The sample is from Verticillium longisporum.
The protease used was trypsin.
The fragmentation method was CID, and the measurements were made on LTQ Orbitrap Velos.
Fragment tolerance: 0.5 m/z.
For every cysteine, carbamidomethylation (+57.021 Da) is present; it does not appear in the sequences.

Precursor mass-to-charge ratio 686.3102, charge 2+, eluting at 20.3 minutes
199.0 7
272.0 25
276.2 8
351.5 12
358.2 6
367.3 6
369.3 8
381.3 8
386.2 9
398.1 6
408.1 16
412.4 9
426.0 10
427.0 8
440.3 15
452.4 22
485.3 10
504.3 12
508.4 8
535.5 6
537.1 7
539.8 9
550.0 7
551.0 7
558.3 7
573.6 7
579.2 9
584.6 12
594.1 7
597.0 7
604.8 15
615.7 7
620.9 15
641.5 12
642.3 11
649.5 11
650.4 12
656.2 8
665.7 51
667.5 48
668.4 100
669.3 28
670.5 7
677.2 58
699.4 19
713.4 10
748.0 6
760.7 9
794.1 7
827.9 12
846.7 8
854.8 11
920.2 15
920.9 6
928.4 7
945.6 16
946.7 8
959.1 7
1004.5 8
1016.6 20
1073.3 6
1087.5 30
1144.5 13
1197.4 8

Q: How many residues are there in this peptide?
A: It contains 12 residues.

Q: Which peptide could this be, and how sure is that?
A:
1. ANVAAVM(ox)CSYNR (0.99)

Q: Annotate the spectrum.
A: parent-H2O²⁺ = 677.2, y9 = 1087.5, y3 = 452.4, y8 = 1016.6, y5 = 699.4, y7 = 945.6, y7+i = 946.7, b6-H2O = 508.4, y7-NH3 = 928.4, y10²⁺ = 594.1

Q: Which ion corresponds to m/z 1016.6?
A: m/z 1016.6 is identified as y8, representing the last 8 residues (AVMCSYNR), charge 1+.

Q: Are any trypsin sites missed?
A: None were missed.